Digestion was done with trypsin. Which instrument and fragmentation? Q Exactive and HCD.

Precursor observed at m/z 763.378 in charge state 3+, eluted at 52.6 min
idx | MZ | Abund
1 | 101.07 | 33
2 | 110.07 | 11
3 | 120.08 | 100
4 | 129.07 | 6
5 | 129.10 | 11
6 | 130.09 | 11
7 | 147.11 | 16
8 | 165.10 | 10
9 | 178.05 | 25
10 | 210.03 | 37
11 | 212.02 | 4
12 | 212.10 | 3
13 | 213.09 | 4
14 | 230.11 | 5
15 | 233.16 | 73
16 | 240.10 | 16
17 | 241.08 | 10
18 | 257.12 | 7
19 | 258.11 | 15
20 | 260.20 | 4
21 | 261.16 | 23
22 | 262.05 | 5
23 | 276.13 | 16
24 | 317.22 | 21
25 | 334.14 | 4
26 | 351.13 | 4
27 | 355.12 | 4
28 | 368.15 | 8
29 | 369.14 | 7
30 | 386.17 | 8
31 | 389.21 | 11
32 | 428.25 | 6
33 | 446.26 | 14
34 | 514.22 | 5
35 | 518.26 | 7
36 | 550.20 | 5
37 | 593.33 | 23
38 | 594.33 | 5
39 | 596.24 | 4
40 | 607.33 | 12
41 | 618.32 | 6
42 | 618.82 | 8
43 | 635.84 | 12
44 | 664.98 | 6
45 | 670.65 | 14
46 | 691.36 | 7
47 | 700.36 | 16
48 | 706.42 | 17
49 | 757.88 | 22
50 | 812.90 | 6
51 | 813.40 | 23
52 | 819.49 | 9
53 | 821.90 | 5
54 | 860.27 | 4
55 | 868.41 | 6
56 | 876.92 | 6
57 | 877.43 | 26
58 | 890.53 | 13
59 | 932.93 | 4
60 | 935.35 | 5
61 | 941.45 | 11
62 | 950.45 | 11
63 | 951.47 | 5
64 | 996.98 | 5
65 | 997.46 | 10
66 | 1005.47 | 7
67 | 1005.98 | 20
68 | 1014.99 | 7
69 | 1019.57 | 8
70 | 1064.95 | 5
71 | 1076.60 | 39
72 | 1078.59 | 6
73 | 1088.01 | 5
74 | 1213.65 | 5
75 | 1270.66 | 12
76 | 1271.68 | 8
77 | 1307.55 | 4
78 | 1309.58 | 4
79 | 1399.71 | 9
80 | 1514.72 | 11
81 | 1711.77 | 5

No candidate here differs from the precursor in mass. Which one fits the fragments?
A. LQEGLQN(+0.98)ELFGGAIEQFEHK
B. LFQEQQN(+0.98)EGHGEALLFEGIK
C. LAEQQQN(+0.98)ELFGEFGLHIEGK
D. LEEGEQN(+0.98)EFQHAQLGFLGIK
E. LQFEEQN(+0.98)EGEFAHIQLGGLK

Chosen: B (LFQEQQN(+0.98)EGHGEALLFEGIK). The matched b and y ions number 2 for A, 24 for B, 3 for C, 5 for D and 7 for E.

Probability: 95%
Fragment annotation: 147.11: y1 +K, 260.20: y2 +I, 317.22: y3 +G, 446.26: y4 +E, 593.33: y5 +F, 706.42: y6 +L, 819.49: y7 +L, 890.53: y8 +A, 1019.57: y9 +E, 1076.60: y10 +G, 1213.65: y11 +H, 607.33: y11^2+, 1270.66: y12 +G, 635.84: y12^2+, 1399.71: y13 +E, 700.36: y13^2+, 1514.72: y14 +N(+0.98), 757.88: y14^2+, 821.90: y15^2+ +Q, 950.45: y17^2+ +EQ, 1088.01: y19^2+ +FQ, 261.16: b2 +LF, 389.21: b3 +Q, 518.26: b4 +E, 129.10: y1-H2O, 130.09: y1-NH3, 428.25: y4-H2O, 691.36: y13-H2O^2+, 812.90: y15-H2O^2+, 813.40: y15-NH3^2+, 876.92: y16-H2O^2+, 877.43: y16-NH3^2+, 941.45: y17-H2O^2+, 1005.47: y18-H2O^2+, 1005.98: b18-H2O^2+, 233.16: a2, 230.11: QE-CO internal, 240.10: QE-H2O internal, 257.12: QQ internal, 258.11: QE internal, 276.13: FQ internal, 334.14: FEG internal, 368.15: QEQ-H2O internal, 386.17: QEQ internal, 514.22: QEQQ internal, 101.07: imm Q, 110.07: imm H, 120.08: imm F